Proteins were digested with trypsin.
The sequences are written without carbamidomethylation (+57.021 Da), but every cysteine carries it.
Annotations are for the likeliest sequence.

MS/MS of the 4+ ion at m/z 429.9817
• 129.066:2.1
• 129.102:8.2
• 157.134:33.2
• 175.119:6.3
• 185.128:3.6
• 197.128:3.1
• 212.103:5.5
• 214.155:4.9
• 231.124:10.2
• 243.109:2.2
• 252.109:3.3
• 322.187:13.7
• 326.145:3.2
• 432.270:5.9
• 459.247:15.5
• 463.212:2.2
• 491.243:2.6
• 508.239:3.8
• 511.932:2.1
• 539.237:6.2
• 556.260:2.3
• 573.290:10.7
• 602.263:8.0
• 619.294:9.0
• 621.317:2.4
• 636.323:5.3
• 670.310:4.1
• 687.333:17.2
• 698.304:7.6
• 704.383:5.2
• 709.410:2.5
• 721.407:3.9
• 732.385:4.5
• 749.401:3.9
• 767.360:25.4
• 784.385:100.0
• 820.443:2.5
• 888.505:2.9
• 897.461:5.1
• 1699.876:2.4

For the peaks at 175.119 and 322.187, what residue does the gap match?
The interval measures 147.068 and matches phenylalanine (F), residue mass 147.068.

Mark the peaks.
y1+ (175.119); y2+ (322.187); y3+ (459.247); y4+ (573.290); y5+ (687.333); y6+ (784.385); y7+ (897.461); b2+ (185.128); b7+ (820.443); y4-NH3+ (556.260); y5-NH3+ (670.310); y6-NH3+ (767.360); b4-H2O+ (432.270); b11-NH3++ (621.317); a2+ (157.134); int PN (212.103); int NQ (243.109); int HN (252.109); int PNN (326.145)

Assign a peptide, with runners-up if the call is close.
1. AIKHNQQIPNNHFR, 99%

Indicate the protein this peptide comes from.
60S ribosomal protein L13 (SMACR_12601, A0A8S8ZXY5), residues 2 to 15.

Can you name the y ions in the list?
y1, y2, y3, y4, y5, y6 and y7.

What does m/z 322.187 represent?
m/z 322.187 = y2+; the last 2 residues (FR), charge 1+.